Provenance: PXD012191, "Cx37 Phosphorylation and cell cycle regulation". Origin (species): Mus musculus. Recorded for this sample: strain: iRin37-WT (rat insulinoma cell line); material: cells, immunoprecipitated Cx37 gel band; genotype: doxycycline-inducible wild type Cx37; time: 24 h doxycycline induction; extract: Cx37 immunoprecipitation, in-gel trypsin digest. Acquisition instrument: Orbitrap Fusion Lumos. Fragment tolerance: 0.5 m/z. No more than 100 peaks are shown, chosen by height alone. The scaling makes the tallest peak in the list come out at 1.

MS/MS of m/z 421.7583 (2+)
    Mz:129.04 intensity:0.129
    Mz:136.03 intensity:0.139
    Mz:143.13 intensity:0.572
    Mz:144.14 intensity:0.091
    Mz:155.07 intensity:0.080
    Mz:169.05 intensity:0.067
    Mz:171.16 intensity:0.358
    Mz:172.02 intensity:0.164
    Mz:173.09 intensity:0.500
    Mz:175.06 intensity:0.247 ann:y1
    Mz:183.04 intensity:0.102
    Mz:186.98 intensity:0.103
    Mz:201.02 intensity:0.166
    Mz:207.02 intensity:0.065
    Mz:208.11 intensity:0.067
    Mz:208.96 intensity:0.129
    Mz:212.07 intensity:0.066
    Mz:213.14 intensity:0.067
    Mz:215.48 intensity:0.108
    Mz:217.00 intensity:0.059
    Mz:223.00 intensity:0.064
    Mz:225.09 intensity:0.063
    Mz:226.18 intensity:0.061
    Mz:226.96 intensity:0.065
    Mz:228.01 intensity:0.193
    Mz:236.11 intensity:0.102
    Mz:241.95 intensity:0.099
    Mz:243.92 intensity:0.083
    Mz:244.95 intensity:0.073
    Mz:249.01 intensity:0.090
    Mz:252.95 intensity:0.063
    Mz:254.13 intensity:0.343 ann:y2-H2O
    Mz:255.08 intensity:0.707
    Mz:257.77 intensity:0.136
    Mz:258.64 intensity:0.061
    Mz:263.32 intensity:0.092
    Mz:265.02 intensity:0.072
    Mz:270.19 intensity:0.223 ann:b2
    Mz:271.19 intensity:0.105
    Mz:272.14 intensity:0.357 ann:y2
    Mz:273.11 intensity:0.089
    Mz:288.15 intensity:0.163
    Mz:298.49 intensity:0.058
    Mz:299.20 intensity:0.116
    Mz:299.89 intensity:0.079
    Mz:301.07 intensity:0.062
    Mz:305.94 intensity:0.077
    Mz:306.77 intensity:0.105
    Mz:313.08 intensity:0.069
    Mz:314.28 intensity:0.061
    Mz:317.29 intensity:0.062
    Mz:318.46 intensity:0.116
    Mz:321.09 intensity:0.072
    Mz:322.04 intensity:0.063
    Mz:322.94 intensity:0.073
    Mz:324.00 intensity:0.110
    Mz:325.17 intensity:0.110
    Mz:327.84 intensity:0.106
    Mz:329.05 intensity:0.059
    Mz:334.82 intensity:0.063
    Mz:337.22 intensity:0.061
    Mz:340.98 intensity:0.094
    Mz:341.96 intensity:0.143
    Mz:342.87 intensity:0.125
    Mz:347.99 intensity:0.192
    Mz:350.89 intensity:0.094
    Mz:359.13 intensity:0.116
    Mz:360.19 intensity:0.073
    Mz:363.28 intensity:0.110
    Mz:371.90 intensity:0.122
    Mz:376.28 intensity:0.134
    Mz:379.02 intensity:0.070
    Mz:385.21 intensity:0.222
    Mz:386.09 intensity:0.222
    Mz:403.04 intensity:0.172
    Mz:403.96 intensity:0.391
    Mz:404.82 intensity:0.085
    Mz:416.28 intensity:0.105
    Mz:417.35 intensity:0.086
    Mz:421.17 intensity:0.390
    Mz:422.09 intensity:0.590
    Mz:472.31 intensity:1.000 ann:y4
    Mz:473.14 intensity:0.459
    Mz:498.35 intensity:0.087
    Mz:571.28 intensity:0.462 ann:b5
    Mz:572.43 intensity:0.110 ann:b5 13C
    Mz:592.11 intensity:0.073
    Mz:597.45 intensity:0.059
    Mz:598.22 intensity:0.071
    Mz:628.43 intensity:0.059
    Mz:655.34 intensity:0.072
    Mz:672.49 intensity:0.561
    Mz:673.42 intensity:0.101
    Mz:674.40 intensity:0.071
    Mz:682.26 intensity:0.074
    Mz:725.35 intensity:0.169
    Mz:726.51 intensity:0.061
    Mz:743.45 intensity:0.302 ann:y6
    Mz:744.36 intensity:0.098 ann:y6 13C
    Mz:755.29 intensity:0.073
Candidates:
- VK[+42.0106]TTVPR | probable, 90%
Mods: acetylation on K2
Molecular formula: C37H67N11O11
Calculated monoisotopic mass: 841.5022 Da
Error: -0.1 ppm
From protein: Vesicle-associated membrane protein-associated protein B (Vapb, Q9QY76)
Measured neutral mass: 841.502 Da
Order not fixed by the main ion series: T4-V5